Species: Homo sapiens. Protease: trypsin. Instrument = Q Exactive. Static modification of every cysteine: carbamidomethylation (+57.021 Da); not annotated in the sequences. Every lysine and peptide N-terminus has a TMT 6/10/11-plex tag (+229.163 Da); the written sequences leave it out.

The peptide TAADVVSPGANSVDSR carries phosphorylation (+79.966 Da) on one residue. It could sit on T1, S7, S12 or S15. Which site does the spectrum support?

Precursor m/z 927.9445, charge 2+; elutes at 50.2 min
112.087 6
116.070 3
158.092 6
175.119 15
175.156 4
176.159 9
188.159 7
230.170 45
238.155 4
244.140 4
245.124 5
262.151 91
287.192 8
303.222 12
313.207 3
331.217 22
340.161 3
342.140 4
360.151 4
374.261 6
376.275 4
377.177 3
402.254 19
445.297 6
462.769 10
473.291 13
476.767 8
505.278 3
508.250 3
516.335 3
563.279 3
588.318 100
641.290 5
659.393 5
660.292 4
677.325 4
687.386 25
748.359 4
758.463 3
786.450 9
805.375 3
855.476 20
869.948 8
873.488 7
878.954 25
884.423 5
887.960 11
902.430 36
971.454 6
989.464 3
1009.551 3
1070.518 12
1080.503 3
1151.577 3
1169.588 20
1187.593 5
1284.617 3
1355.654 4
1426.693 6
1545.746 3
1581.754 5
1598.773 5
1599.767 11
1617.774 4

Judged by y6 at 677.325, y7 at 748.359 and y9 at 902.430, the fit is to S7 and not to S12. Fits S7, not T1: b1 at 331.217, b4 at 588.318 and b5 at 687.386. S7 accounts for y2 at 262.151, y6 at 677.325 and y9 at 902.430, which S15 cannot do. So it is S7: TAADVVS(+79.97)PGANSVDSR.

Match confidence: 99%
Fragment annotation: 588.318 is b4, 262.151 is y2, 230.170 is whole tag, 902.430 is y9, 687.386 is b5, 878.954 is precursor-H3PO4 2+, 331.217 is b1, 855.476 is b7-H3PO4, 1169.588 is y12-H3PO4, 402.254 is b2, 175.119 is y1, 473.291 is b3, 1070.518 is y11-H3PO4, 303.222 is a1, 786.450 is b6, 1426.693 is y15-H3PO4, 374.261 is a2, 112.087 is imm. R-NH3, 445.297 is a3, 971.454 is y10-H3PO4, 158.092 is y1-NH3, 245.124 is y2-NH3, 884.423 is y9-H2O, 659.393 is a5, 677.325 is y6, 1355.654 is y14-H3PO4, 244.140 is y2-H2O, 660.292 is y6-NH3, 360.151 is y3-NH3, 748.359 is y7, 340.161 is internal-PGAN, 563.279 is y5, 377.177 is y3, 758.463 is a6, 1284.617 is y13-H3PO4, 1009.551 is b9-H3PO4, 805.375 is y8